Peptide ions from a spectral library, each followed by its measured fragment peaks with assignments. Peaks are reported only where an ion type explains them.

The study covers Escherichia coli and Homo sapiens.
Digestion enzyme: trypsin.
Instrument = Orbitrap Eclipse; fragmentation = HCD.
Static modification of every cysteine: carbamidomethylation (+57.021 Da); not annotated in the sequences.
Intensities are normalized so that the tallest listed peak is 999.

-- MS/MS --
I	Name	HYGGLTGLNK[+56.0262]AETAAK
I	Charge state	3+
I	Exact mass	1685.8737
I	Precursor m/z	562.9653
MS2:
110.071;180 "imm(H)"
129.102;208 "y1-18"
130.086;101 "y1-17"
136.076;48 "imm(Y)"
143.118;149 "internal GL-28"
147.113;188 "y1"
171.113;89 "internal GL"
200.139;41 "y2-18"
218.150;216 "y2"
228.134;47 "internal LN"
228.171;31 "internal K[+56.0262]A-28"
256.166;33 "internal K[+56.0262]A"
273.135;187 "a2"
285.156;109 "internal GLN"
289.187;174 "y3"
299.172;203 "internal NK[+56.0262]"
301.130;310 "b2"
306.151;339 "b6-18(2+)"
334.661;172 "b7-18(2+)"
340.140;50 "b3-18"
358.151;41 "b3"
370.209;56 "internal NK[+56.0262]A"
373.172;64 "internal AETA"
385.209;35 "internal K[+56.0262]AE"
386.204;46 "internal TGLN"
387.722;110 "y7(2+)"
390.235;338 "y4"
415.173;241 "b4"
444.743;86 "y8(2+)"
500.262;148 "a5"
519.278;444 "y5"
528.257;321 "b5"
549.291;253 "b10(2+)"
557.293;51 "p-17(3+)"
572.304;47 "y6-18"
590.315;999 "y6"
611.294;118 "b6-18"
629.305;121 "b6"
640.321;38 "b12-18(2+)"
658.331;142 "a7"
668.316;262 "b7-18"
686.326;891 "b7"
771.415;146 "a8"
774.435;406 "y7"
781.400;48 "b8-18"
799.410;289 "b8"
871.452;244 "y8-17"
888.478;536 "y8"
895.444;32 "b9-18"
913.454;203 "b9"
1041.560;46 "y10-17"
1058.582;53 "y10"
Estimated confidence: highly likely

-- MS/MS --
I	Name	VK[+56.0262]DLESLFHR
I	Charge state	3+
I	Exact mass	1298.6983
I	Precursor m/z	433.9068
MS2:
102.055;151 "imm(E)"
110.071;125 "imm(H)"
112.087;33 "imm(R-17)"
120.081;502 "imm(F)"
156.593;53 "y2(2+)"
158.092;64 "y1-17"
173.128;107 "internal SL-28"
175.119;614 "y1"
183.112;28 "internal SL-18"
199.072;36 "internal ES-18"
201.123;538 "internal SL"
215.139;35 "internal LE-28"
217.082;27 "internal ES"
229.118;187 "internal DL"
230.127;115 "y3(2+)"
233.165;76 "internal LF-28"
243.134;35 "internal LE"
257.140;39 "internal FH-28"
261.160;30 "internal LF"
267.170;59 "b2-17"
284.197;205 "b2"
285.135;118 "internal FH"
286.669;51 "y4(2+)"
294.167;48 "y2-18"
295.151;96 "y2-17"
300.156;328 "internal K[+56.0262]D"
312.178;511 "y2"
330.185;60 "y5(2+)"
358.161;53 "internal DLE"
385.701;62 "y6-18(2+)"
394.707;38 "y6(2+)"
399.224;467 "b3"
413.239;154 "internal K[+56.0262]DL"
441.234;52 "y3-18"
442.220;78 "y3-17"
445.193;35 "internal DLES"
459.246;999 "y3"
484.313;55 "a4"
499.756;30 "y8-18(2+)"
508.761;60 "y8(2+)"
512.308;169 "b4"
542.282;68 "internal K[+56.0262]DLE"
572.330;283 "y4"
600.821;61 "y9(2+)"
641.350;101 "b5"
659.362;598 "y5"
710.367;34 "b6-18"
728.381;55 "b6"
770.393;111 "y6-18"
788.404;377 "y6"
901.488;151 "y7"
998.503;39 "y8-18"
1016.514;145 "y8"
Estimated confidence: highly likely

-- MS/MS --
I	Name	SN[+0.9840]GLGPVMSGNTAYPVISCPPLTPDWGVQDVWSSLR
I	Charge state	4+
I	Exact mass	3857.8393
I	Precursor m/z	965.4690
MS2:
133.043;55 "imm(C(cam))"
136.075;529 "imm(Y)"
159.091;320 "imm(W)"
169.133;218 "internal PV-28"
175.119;177 "y1"
197.128;331 "internal PV"
201.123;63 "internal IS"
213.086;120 "internal PD"
274.121;58 "internal WS"
308.196;139 "internal PPL"
310.212;202 "internal PVI"
332.160;57 "internal AYP"
360.191;53 "internal YPV"
375.234;123 "y3"
397.245;66 "internal PVIS"
409.244;409 "internal PPLT"
456.188;84 "internal PDWG"
462.267;285 "y4"
555.258;66 "internal PDWGV"
557.274;145 "internal PVISC"
621.326;132 "internal PPLTPD"
626.314;107 "b7"
648.346;404 "y5"
654.327;60 "internal PVISCP"
747.415;249 "y6"
772.877;226 "y13(2+)"
773.379;265 "y13(2+)+i"
862.441;345 "y7"
967.990;110 "y17-18(2+)"
973.476;60 "y8-17"
976.996;693 "y17(2+)"
977.498;999 "y17(2+)+i"
990.499;576 "y8"
1015.453;87 "b11"
1089.571;136 "y9"
1098.490;107 "b12-18"
1116.493;62 "b12"
1146.590;381 "y10"
1147.591;474 "y10+i"
1169.525;155 "b13-18"
1187.535;363 "b13"
1322.603;58 "a14"
1350.599;451 "b14"
1447.696;93 "y12"
1544.745;554 "y13"
1645.790;113 "y14"
Estimated confidence: highly likely

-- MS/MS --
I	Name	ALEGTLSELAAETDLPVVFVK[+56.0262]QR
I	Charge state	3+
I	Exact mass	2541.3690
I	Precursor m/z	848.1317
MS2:
120.081;120 "imm(F)"
157.133;82 "a2"
169.133;153 "internal PV-28"
175.119;65 "y1"
183.113;26 "internal LS-18"
185.128;102 "b2"
187.144;84 "internal TL-28"
197.128;182 "internal PV"
201.087;55 "internal AE"
201.123;46 "internal LS"
215.139;93 "internal TL"
217.082;51 "internal SE"
243.134;33 "internal LE"
286.176;28 "a3"
296.197;79 "internal PVV"
303.178;59 "y2"
313.187;39 "internal K[+56.0262]Q"
328.114;28 "internal ETD-18"
330.166;37 "internal LSE"
346.124;27 "internal ETD"
401.204;33 "internal LEGT"
417.162;32 "internal AETD"
443.265;32 "internal PVVF"
454.230;49 "b5-18"
470.272;28 "y3-17"
472.240;49 "b5"
487.299;155 "y3"
514.817;178 "y8(2+)"
567.314;56 "b6-18"
585.324;44 "b6"
586.368;179 "y4"
654.345;26 "b7-18"
672.356;30 "b7"
733.435;421 "y5"
783.388;71 "b8-18"
801.400;67 "b8"
832.503;389 "y6"
896.471;45 "b9-18"
914.482;70 "b9"
931.571;152 "y7"
967.508;57 "b10-18"
985.517;87 "b10"
1028.624;999 "y8"
1038.543;43 "b11-18"
1056.555;71 "b11"
1141.707;58 "y9"
1167.586;31 "b12-18"
1185.597;54 "b12"
1256.732;72 "y10"
1357.780;42 "y11"
1401.671;69 "b14"
1486.817;26 "y12"
1514.757;30 "b15"
Estimated confidence: highly likely